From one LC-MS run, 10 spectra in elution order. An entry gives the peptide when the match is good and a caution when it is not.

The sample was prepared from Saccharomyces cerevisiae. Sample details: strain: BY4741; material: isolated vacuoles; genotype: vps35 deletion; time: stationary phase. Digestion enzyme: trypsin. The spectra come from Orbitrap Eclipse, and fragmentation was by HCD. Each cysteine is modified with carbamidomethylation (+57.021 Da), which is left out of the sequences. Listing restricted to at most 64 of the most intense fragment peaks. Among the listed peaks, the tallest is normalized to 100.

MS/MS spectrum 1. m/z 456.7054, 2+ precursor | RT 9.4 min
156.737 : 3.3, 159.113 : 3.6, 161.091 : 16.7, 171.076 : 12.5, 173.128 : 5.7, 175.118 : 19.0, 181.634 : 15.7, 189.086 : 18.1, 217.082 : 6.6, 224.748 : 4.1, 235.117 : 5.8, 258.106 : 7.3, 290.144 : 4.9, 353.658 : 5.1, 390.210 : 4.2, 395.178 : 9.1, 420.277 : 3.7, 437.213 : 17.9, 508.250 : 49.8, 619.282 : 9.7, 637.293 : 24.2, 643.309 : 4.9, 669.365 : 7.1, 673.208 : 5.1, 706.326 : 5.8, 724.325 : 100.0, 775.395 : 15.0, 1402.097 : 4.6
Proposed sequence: STSEAFDR
Match probability: 0.99
Not ruled out: none
Species: Saccharomyces cerevisiae
Order not shown by the fragments: S1-T2
Peak identities:
- 161.09: a2
- 171.08: b2-H2O
- 175.12: y1
- 189.09: b2
- 217.08: internal SE
- 258.11: b3-H2O
- 290.14: y2
- 353.66: y6-H2O(2+)
- 437.21: y3
- 508.25: y4
- 619.28: y5-H2O
- 637.29: y5
- 724.33: y6

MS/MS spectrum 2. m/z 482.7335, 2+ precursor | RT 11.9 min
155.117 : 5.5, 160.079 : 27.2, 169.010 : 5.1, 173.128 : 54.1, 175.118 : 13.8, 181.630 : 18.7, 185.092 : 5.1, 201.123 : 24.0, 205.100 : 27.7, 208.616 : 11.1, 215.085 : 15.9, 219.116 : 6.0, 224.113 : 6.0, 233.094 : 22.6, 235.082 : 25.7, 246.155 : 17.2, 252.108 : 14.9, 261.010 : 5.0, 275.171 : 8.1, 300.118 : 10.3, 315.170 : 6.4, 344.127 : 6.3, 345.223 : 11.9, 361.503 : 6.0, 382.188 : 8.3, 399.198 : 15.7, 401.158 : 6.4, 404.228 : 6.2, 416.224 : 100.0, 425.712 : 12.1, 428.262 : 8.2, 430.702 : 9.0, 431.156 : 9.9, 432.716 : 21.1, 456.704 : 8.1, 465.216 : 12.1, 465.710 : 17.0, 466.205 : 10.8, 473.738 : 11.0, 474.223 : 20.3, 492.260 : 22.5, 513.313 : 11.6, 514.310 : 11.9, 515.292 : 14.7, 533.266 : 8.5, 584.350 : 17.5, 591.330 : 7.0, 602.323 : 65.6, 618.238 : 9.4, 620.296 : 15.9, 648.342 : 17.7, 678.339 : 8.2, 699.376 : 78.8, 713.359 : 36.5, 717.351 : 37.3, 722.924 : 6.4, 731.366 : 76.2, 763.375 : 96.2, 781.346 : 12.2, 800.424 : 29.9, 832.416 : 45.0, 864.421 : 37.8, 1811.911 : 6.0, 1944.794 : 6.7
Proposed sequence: MTESVPGSR selected as M+1
Match probability: 0.99
Not ruled out: none
Species: Saccharomyces cerevisiae
Order not shown by the fragments: P6-S8
Peak identities:
- 175.12: y1
- 205.10: a2
- 208.62: y4(2+)
- 215.09: b2-H2O
- 233.09: b2
- 344.13: b3-H2O
- 399.20: y4-NH3
- 416.22: y4
- 431.16: b4-H2O
- 515.29: y5
- 602.32: y6
- 713.36: y7-H2O
- 731.37: y7
- 832.42: y8

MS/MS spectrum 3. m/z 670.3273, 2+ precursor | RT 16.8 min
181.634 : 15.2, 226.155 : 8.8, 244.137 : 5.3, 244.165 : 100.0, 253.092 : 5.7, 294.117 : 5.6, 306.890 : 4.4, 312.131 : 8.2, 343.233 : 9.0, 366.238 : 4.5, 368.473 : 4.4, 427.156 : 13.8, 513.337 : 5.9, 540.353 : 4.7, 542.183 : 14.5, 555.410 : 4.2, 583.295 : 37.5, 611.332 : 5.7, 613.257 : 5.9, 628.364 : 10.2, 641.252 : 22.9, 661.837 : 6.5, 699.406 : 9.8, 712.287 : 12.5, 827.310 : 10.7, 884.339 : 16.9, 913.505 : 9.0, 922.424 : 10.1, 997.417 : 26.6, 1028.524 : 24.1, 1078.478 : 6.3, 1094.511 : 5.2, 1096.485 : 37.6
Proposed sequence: SSHDDVAN(deam)GIVPK
Match probability: 0.99
Not ruled out: none
Species: Saccharomyces cerevisiae
Order not shown by the fragments: P12-K13
Peak identities:
- 226.16: y2-H2O
- 244.17: y2
- 253.09: internal HD
- 294.12: b3-H2O
- 312.13: b3
- 343.23: y3
- 427.16: b4
- 513.34: y5
- 542.18: b5
- 583.30: y11(2+)
- 611.33: y6-NH3
- 613.26: a6
- 628.36: y6
- 641.25: b6
- 699.41: y7
- 712.29: b7
- 827.31: b8
- 884.34: b9
- 913.51: y9
- 997.42: b10
- 1028.52: y10
- 1078.48: b11-H2O
- 1096.49: b11

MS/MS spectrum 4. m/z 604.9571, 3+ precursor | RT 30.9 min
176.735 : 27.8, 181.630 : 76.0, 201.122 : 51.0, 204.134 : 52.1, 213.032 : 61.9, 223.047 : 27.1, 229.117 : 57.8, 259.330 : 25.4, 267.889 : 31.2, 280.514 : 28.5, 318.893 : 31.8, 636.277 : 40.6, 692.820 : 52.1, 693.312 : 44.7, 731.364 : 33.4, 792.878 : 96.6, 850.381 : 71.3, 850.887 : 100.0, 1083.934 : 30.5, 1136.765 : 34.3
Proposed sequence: IDSIIHEHEAYWN(deam)GK
Match probability: 0.75
Not ruled out: none
Peak identities:
- 201.12: a2
- 204.13: y2
- 229.12: b2
- 636.28: y10(2+)
- 692.82: y11(2+)
- 792.88: y13(2+)
- 850.38: y14(2+)
- 850.89: y14(2+) iso1

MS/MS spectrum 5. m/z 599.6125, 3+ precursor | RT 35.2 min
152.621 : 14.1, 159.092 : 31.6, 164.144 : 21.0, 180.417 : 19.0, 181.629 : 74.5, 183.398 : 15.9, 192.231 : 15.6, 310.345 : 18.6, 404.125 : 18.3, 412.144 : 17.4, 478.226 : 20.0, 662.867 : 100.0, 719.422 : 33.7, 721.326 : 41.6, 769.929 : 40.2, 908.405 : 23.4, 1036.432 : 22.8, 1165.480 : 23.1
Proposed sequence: PGHVLQEEWDQAMEK
Match probability: 0.80
Not ruled out: none
Peak identities:
- 159.09: imm. W
- 478.23: y4
- 721.33: y6
- 1036.43: y8
- 1165.48: y9

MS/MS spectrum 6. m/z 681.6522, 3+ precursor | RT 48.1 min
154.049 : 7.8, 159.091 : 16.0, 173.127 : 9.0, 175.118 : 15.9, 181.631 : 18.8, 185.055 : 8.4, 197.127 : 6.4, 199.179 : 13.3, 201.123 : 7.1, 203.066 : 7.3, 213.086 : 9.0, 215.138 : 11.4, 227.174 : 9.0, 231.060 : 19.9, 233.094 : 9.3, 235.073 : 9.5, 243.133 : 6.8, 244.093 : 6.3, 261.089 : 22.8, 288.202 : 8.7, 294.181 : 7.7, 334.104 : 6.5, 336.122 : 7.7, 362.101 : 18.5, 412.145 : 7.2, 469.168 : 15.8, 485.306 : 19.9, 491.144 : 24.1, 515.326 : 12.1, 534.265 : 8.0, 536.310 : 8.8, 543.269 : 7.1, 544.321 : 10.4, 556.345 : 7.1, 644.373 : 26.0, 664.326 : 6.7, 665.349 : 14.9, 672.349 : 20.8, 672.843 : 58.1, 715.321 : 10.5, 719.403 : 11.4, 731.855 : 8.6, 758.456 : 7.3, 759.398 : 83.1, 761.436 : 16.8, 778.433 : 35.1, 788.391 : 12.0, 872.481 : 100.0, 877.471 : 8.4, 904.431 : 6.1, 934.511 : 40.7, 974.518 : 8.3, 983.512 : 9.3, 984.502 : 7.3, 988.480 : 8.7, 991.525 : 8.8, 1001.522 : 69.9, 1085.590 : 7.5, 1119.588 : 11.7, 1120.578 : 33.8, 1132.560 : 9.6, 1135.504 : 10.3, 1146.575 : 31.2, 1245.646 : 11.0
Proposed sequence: SM(ox)TMIGCVGDTDTIHLFK selected as M+1
Match probability: 0.90
Not ruled out: none
Species: Saccharomyces cerevisiae
Order not shown by the fragments: S1-M2, G6-C7, G9-D10, T11-D12, T13-I14, H15-L16, F17-K18
Peak identities:
- 235.07: b2
- 294.18: y2
- 336.12: b3
- 544.32: y4
- 731.86: y13(2+)
- 758.46: y6
- 788.39: y14(2+)
- 904.43: y16(2+)
- 974.52: y8
- 1146.58: y10
- 1245.65: y11

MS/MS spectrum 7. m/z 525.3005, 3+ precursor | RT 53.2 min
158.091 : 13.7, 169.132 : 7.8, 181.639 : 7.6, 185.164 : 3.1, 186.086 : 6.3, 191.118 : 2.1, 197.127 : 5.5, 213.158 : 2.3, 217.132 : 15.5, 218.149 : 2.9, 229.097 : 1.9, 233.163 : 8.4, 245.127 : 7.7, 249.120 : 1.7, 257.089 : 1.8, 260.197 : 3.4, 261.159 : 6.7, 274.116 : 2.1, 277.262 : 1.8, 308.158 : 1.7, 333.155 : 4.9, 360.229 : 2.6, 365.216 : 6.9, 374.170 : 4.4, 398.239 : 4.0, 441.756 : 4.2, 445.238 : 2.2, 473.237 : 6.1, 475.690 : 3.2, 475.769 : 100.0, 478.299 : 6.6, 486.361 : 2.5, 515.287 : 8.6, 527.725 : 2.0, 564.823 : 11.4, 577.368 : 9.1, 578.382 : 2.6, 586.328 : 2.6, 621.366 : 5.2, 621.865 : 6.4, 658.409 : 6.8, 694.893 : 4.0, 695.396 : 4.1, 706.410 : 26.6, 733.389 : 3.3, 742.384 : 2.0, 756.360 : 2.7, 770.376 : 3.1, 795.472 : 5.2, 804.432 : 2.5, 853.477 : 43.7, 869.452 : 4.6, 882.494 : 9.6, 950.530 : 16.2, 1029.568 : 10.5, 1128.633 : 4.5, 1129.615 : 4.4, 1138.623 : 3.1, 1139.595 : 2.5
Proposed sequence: NAFIVFSHGDLIIK
Match probability: 0.90
Not ruled out: none
Species: Saccharomyces cerevisiae
Order not shown by the fragments: N1-A2, G9-D10, I13-K14
Peak identities:
- 158.09: a2
- 186.09: b2
- 260.20: y2
- 333.16: b3
- 360.23: internal FIV
- 398.24: y7(2+)
- 441.76: y8(2+)
- 486.36: y4
- 515.29: y9(2+)
- 564.82: y10(2+)
- 621.37: y11(2+)
- 621.87: y11(2+) iso1
- 658.41: y6
- 694.89: y12(2+)
- 695.40: y12(2+) iso1
- 795.47: y7
- 882.49: y8
- 1029.57: y9
- 1128.63: y10

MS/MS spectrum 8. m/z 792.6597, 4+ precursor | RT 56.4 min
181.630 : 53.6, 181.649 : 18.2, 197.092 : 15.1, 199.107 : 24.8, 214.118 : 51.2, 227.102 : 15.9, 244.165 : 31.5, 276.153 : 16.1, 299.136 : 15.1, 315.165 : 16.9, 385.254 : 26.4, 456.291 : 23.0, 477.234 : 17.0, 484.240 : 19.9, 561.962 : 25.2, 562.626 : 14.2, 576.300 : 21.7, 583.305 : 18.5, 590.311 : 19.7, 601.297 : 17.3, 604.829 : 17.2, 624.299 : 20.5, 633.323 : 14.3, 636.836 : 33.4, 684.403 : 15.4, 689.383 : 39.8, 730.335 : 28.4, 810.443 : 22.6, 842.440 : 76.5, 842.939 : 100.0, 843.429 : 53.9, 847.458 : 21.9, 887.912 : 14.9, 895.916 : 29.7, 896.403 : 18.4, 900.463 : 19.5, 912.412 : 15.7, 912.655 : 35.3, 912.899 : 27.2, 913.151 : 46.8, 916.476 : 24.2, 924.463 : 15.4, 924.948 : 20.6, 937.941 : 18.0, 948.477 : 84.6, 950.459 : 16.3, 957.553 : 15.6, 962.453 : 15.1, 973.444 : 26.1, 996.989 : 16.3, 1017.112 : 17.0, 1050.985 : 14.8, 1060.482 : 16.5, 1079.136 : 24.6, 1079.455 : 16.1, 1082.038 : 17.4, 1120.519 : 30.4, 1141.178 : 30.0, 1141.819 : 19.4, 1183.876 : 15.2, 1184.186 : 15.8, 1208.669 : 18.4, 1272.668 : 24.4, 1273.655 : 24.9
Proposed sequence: VAYELLPGLSEVPDPSNIPQM(ox)HAGHIPLR selected as M+1
Match probability: 0.60
Not ruled out: none
Peak identities:
- 299.14: internal PSN
- 315.17: internal SNI
- 385.25: y3
- 477.23: internal AYEL
- 484.24: internal PGLSE
- 561.96: y15(3+)
- 576.30: b5
- 583.31: internal PGLSEV
- 624.30: internal PDPSNI
- 636.84: y11(2+)
- 689.38: b6
- 810.44: y15-CH4SO(2+)
- 842.44: y15(2+)
- 842.94: y15(2+) iso1
- 916.48: y17-CH4SO(2+)
- 948.48: y17(2+)
- 1208.67: y11-CH4SO
- 1272.67: y11

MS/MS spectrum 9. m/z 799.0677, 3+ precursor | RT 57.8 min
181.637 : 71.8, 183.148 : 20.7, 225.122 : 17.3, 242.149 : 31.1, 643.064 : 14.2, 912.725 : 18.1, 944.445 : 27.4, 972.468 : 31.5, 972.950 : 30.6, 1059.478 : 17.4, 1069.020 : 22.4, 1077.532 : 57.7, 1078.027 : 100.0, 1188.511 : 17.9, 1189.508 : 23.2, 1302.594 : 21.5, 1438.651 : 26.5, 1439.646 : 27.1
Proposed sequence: IQPITYQLHIEN(deam)GSYDVFTR
Match probability: 0.90
Not ruled out: none
Species: Saccharomyces cerevisiae
Order not shown by the fragments: I1-Q2, P3-I4, T5-L8, H9-I10, G13-R20
Peak identities:
- 225.12: b2-NH3
- 242.15: b2
- 944.45: y8
- 972.47: y16(2+)
- 1059.48: y9
- 1069.02: y18-NH3(2+)
- 1077.53: y18(2+)
- 1078.03: y18(2+) iso1
- 1188.51: y10
- 1189.51: y10 iso1
- 1438.65: y12
- 1439.65: y12 iso1

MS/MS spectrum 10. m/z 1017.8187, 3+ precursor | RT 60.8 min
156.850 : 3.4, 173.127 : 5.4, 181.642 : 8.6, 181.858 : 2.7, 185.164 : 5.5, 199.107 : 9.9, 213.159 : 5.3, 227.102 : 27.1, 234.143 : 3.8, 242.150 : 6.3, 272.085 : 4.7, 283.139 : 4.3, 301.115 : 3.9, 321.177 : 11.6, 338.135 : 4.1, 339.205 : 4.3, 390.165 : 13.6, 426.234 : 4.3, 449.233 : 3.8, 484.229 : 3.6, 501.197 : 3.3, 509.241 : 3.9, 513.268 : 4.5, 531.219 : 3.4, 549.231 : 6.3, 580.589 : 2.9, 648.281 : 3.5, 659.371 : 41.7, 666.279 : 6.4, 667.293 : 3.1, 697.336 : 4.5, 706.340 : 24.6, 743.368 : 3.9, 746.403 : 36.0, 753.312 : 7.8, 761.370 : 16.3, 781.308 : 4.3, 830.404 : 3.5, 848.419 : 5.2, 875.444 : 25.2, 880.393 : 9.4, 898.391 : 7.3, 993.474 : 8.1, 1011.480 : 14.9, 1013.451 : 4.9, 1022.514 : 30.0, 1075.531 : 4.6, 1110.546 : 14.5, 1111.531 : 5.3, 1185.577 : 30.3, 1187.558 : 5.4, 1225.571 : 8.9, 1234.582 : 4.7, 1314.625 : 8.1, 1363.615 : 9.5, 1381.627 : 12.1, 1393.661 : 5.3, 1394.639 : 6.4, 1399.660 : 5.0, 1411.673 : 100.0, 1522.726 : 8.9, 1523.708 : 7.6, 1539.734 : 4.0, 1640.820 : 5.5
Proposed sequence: IVN(deam)GQTFSYVDSSLQPEYFESPLQSSK
Match probability: 0.90
Not ruled out: IVNGQ(deam)TFSYVDSSLQPEYFESPLQSSK (confidence 0.05)
Species: Saccharomyces cerevisiae
Order not shown by the fragments: I1-V2, N3-Q5, T6-S8, S12-L14, P22-L23, S26-K27
Peak identities (top candidate):
- 185.16: a2
- 199.11: internal PE-CO
- 213.16: b2
- 227.10: internal PE
- 234.14: y2
- 242.15: internal LQ
- 301.12: internal N(deam)GQ
- 321.18: y3
- 390.17: internal PEY
- 426.23: internal SLQP
- 449.23: y4
- 513.27: b5
- 659.37: y6
- 666.28: internal PEYFE
- 697.34: y12-H2O(2+)
- 706.34: y12(2+)
- 743.37: b7-H2O
- 746.40: y7
- 753.31: internal PEYFES
- 830.40: b8-H2O
- 848.42: b8
- 875.44: y8
- 993.47: b9-H2O
- 1011.48: b9
- 1022.51: y9
- 1110.55: b10
- 1185.58: y10
- 1225.57: b11
- 1314.63: y11
- 1381.63: b13-H2O
- 1393.66: y12-H2O
- 1394.64: y12-NH3
- 1411.67: y12
- 1539.73: y13